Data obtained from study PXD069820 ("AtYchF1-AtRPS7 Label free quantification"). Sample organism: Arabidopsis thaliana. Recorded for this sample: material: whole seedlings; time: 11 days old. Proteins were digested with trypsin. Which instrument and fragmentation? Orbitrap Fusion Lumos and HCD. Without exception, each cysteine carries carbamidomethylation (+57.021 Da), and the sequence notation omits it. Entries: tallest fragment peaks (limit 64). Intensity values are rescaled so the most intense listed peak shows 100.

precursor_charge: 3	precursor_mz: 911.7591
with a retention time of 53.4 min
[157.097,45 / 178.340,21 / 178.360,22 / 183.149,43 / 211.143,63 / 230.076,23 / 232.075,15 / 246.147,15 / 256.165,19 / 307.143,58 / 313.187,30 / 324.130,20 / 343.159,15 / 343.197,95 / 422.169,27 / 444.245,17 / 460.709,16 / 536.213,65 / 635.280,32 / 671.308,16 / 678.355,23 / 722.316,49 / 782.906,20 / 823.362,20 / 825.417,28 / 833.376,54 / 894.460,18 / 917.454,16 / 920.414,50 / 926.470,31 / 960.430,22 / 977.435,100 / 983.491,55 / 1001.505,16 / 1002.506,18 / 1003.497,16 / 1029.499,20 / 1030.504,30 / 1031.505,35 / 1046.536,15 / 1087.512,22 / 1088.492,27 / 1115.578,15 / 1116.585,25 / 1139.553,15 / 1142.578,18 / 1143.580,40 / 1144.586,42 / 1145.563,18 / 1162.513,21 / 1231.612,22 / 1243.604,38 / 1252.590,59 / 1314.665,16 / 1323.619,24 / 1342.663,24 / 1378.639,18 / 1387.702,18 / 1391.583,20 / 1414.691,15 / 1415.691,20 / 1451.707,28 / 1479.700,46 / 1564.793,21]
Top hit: (carb)-IVGVEHFTGPYVNDGQGPTSVNDCK 0.85
PTMs: carbamylation on the N-terminus; Elemental formula: C117H177N33O41S; Backbone bonds with an ion: 18 of 24; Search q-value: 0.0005; Precursor neutral mass: 2732.255 Da
Peak assignments: 307.143 is y2, 422.169 is y3, 536.213 is y4, 635.280 is y5, 722.316 is y6, 823.362 is y7, 920.414 is y8, 460.709 is y8 2+, 977.435 is y9, 1162.513 is y11, 1391.583 is y13, 157.097 is b1, 256.165 is b2, 313.187 is b3, 678.355 is b6, 825.417 is b7, 926.470 is b8, 983.491 is b9, 1243.604 is b11, 230.076 is int ND, 343.159 is int GPTS